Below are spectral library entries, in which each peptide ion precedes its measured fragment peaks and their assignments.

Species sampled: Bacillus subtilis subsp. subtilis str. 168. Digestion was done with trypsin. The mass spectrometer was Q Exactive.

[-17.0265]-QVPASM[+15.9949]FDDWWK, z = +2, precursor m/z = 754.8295
101.0712 = 11 <Q immonium>
102.0558 = 11
120.0810 = 100 <F immonium>
129.1023 = 32 <y(1)-H2O>
130.0662 = 10
130.0867 = 25 <y(1)-NH3>
136.0758 = 42
141.1023 = 38
145.0971 = 88
147.1125 = 65 <y(1)>
159.0918 = 30 <W immonium>
169.0971 = 38
169.1338 = 25
173.0927 = 24
183.1127 = 11 <a(2)>
185.0920 = 19
186.1241 = 28
192.0700 = 10
197.1280 = 22
214.1192 = 14
215.1400 = 8
224.0407 = 7
228.1334 = 12
256.1292 = 9 <int(PAS)>
262.1190 = 15
271.1405 = 9
279.6594 = 8
281.1248 = 8
299.1358 = 30
308.1590 = 12 <b(3)>
333.1900 = 35 <y(2)>
370.2083 = 19
377.2029 = 21
385.1543 = 13
398.2031 = 47
414.4413 = 7
458.2422 = 8
594.3295 = 11
634.3071 = 13
650.7742 = 8
747.4250 = 23
1031.4330 = 9
1130.4561 = 33 <y(8)>
1298.5562 = 81 <y(10)>
2582.3921 = 10
Confidence: very strong, 99%

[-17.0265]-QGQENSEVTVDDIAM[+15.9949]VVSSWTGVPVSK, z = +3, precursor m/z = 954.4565
100.6605 = 2
104.0538 = 6 <M immonium>
129.0669 = 2
129.1027 = 5 <y(1)-H2O>
159.0918 = 3 <W immonium>
169.1346 = 6 <int(VP-CO)>
197.1294 = 3 <int(VP)>
201.1239 = 6 <int(VT)>
216.1357 = 3 <y(2)-H2O>
219.0805 = 2 <int(AM[+15.9949])>
224.0430 = 2
229.1187 = 4 <int(EV)>
230.1142 = 3
234.1452 = 27 <y(2)>
241.0826 = 3
265.0873 = 3
284.1609 = 2 <int(PVS)>
297.1201 = 25 <b(3)>
315.1628 = 6
317.2209 = 2
318.1490 = 3 <int(AM[+15.9949]V)>
333.2170 = 3 <y(3)>
409.8569 = 2
413.7704 = 2
414.2337 = 4
426.1637 = 6 <b(4)>
430.2670 = 100 <y(4)>
516.2698 = 2
527.3221 = 3
540.2039 = 10 <b(5)>
586.3561 = 6 <y(6)>
627.2379 = 10 <b(6)>
669.4160 = 2
687.4052 = 6 <y(7)>
738.2762 = 4 <b(7)-H2O>
739.2643 = 5 <b(7)-NH3>
756.2877 = 3 <b(7)>
762.3433 = 3
925.5006 = 2
960.4988 = 3
1047.5577 = 12 <y(10)>
1146.6102 = 8 <y(11)>
Confidence: very strong, 99%